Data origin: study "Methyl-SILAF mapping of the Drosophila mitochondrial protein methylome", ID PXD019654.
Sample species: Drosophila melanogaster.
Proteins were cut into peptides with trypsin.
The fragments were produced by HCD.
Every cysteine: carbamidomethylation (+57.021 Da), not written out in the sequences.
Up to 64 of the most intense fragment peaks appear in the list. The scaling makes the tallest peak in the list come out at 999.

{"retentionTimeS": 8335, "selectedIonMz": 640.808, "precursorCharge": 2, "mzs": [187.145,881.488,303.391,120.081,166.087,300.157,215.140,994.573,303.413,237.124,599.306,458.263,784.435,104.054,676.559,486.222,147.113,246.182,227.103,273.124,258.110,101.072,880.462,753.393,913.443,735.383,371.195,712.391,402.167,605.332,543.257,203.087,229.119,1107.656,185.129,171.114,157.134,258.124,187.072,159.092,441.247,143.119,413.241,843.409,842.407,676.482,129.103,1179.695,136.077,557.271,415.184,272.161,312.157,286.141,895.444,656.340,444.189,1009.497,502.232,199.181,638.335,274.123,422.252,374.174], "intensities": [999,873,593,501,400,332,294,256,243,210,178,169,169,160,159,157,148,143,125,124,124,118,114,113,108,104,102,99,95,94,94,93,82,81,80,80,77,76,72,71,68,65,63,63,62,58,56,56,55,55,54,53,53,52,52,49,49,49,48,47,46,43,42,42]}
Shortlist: {"VADWALGEAMAF": "fairly confident"}
Elemental formula: C59H85N13O17S | Bond coverage: 8 of 11 | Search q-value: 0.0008 | Protein: 2-oxoglutarate dehydrogenase, mitochondrial (Ogdh1, A8JNU6) | Location: 643-654 | Taxon: Drosophila melanogaster | Observed mass: 1279.601 Da | Specificity: one end was not made by the enzyme | Residues whose order the peaks leave open: V1-A2, W4-A5, G7-E8
Peak labels: imm. M (104.054); imm. F (120.081); a2 (143.119); imm. W (159.092); y1 (166.087); b2 (171.114); y2 (237.124); int(GEA) (258.110); int(AMA) (274.123); b3 (286.141); int(LGE) (300.157); int(ALGE) (371.195); int(ADWA) (444.189); b5 (543.257); b6-H2O (638.335); b6 (656.340); b8 (842.407); b8 iso1 (843.409); b9 (913.443)